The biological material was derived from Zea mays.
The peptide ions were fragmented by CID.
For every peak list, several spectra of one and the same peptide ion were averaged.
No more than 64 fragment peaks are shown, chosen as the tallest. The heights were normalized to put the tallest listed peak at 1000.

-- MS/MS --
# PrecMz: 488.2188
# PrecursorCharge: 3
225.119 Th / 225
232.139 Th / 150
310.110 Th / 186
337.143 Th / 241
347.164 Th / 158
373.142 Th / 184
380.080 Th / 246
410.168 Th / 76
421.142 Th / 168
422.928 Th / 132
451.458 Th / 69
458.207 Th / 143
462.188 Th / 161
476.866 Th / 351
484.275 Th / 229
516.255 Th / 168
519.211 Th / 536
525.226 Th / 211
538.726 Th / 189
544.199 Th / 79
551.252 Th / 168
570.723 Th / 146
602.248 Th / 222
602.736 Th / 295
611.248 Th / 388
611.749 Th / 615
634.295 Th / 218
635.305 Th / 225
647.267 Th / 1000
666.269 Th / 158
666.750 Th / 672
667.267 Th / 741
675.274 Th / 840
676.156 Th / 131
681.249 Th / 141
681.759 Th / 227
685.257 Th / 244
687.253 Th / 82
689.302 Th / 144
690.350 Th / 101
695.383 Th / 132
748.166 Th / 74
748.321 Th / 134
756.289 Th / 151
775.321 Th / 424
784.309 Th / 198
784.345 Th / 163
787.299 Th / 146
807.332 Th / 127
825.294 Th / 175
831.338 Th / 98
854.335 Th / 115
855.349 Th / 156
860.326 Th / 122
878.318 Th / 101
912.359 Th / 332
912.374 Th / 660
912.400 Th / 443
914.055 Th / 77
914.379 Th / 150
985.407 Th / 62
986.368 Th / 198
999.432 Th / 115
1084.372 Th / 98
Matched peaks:
* 232.139 = y2
* 347.164 = y3
* 462.188 = y4
* 519.211 = y5
* 647.267 = y7
* 775.321 = y8
* 912.374 = y9
* 525.226 = y10++
* 611.248 = y12++
* 675.274 = y13++
* 551.252 = b5
* 602.248 = y12-H2O++
* 602.736 = y12-NH3++
* 666.269 = y13-H2O++
* 666.750 = y13-NH3++
* 225.119 = b2-NH3
* 310.110 = internal GDH
Proposed sequence: LQGDHHQGAGDDGR
P(correct): 99%
Modifications: none | Calculated mass: 1461.6345 Da | Share of listed intensity explained: 43% | Bonds covered: 10 of 13 | Order taken from the database: G3-D4, G8-A9, G13-R14